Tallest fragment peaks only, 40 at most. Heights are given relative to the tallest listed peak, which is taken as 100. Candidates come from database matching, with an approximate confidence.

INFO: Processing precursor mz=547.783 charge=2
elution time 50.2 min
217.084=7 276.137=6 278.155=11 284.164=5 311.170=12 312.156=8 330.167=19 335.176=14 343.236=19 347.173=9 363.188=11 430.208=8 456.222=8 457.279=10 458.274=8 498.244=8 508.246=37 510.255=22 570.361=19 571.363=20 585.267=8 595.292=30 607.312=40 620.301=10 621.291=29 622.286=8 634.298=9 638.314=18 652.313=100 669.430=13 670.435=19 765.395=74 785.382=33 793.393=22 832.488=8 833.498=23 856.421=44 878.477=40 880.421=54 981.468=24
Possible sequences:
- SELLGPYGMK - 99%
Mods: none
Formula: C49H79N11O15S
Monoisotopic mass: 1093.5478 Da
Share of listed intensity explained: 36%
Protein: Nck-associated protein 1 (NCKAP1, Q9Y2A7)
Termini: one end was not made by the enzyme
Residues whose order the peaks leave open: S1-E2, M9-K10
Ions assigned: 217.08: b2, 278.16: y2, 312.16: b3-H2O, 330.17: b3, 335.18: y3, 498.24: y4, 595.29: y5, 652.31: y6, 765.40: y7, 878.48: y8

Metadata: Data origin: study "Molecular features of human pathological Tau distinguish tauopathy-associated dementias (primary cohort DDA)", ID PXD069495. Taxon: Homo sapiens. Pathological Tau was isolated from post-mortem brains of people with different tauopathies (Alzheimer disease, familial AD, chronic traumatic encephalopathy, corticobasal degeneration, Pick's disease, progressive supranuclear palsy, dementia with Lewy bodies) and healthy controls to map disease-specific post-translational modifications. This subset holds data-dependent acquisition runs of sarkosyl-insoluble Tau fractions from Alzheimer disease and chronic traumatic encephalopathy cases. Experimental condition: material: cerebral cortex; clinical group: Alzheimer disease; extract: sarkosyl-insoluble fraction. The protein sample was treated with trypsin for digestion. Spectrometer: timsTOF Pro.